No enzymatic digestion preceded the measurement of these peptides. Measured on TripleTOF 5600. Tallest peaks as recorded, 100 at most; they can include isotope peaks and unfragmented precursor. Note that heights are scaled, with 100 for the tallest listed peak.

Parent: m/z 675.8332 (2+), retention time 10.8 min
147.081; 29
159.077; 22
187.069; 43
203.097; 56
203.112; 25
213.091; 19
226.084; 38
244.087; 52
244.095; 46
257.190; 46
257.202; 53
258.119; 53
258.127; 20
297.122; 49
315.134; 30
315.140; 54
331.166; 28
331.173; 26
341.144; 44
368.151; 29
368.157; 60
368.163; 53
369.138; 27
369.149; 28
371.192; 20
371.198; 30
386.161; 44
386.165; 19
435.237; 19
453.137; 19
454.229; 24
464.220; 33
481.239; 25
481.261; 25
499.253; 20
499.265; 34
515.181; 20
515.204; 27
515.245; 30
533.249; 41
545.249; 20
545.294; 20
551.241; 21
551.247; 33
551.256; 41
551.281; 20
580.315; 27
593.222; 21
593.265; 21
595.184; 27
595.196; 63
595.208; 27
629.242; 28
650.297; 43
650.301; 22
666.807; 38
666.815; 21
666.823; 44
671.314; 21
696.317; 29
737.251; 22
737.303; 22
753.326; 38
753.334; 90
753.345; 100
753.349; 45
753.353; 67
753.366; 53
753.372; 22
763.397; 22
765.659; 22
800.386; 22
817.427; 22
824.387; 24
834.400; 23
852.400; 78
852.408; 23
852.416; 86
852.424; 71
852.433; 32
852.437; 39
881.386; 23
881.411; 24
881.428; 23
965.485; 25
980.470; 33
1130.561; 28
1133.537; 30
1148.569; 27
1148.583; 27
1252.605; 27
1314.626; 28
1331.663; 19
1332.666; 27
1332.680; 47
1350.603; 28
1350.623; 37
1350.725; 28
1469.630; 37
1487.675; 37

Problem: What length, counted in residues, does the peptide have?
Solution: 13 amino acid residues.

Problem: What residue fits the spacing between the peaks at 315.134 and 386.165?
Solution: The observed gap, 71.031, agrees with the residue mass of alanine (A), 71.037.

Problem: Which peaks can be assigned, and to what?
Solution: [(203.097, "y2"), (533.249, "y5"), (696.317, "y6"), (753.345, "y7"), (852.408, "y8"), (965.485, "y9"), (244.095, "b2"), (315.134, "b3"), (386.165, "b4"), (499.253, "b5"), (1148.569, "b11"), (515.245, "y5-H2O"), (368.163, "y7-H2O 2+"), (834.400, "y8-H2O"), (545.294, "y11-H2O 2+"), (226.084, "b2-H2O"), (297.122, "b3-H2O"), (368.157, "b4-H2O"), (369.138, "b4-NH3"), (481.239, "b5-H2O"), (580.315, "b6-H2O"), (800.386, "b8-H2O"), (1130.561, "b11-H2O"), (666.823, "prec-H2O 2+"), (331.166, "internal-KDS"), (371.192, "internal-DAAI"), (464.220, "internal-GYKD")]

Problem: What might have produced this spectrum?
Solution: QDAAIVGYKDSPS - 99%